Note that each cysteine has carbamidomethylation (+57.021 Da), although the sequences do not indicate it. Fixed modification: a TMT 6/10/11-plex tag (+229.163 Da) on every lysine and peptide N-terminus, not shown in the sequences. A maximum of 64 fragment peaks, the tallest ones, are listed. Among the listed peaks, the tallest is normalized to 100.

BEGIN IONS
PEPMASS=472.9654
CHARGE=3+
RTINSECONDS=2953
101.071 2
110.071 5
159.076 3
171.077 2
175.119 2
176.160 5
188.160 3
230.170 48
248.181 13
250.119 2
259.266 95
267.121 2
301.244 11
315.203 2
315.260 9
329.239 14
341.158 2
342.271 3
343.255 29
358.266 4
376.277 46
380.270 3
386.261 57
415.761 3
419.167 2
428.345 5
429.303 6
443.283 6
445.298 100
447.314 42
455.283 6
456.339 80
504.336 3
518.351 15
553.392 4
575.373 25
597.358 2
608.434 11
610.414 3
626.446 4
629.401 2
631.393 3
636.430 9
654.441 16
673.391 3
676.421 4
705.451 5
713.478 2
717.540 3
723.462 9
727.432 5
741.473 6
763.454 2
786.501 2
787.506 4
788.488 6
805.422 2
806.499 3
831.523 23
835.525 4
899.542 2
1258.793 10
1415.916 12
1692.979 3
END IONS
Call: IIPTSTGAAK, firm
Mods: only the fixed ones | Chemical formula: C58[13C]8H115N13[15N]2O18 | Precursor mass error: -0.7 ppm | Neutral mass: 1415.874 Da
Peaks accounted for:
  230.170 whole tag
  315.260 a1
  343.255 b1
  358.266 y1-H2O
  376.277 y1
  428.345 a2
  429.303 y2-H2O
  447.314 y2
  456.339 b2
  518.351 y3
  553.392 b3
  575.373 y4
  626.446 a4
  636.430 b4-H2O
  654.441 b4
  676.421 y5
  713.478 a5
  723.462 b5-H2O
  741.473 b5
  763.454 y6
  899.542 b7

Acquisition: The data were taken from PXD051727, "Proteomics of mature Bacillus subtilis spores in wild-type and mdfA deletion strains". Sample source (organism): Bacillus subtilis PY79. Sample conditions: strain: PY79; material: mature spores; extract: high pH reversed-phase peptide fraction; fraction: 6. Digestion of the proteins employed trypsin. Spectra from Orbitrap Fusion.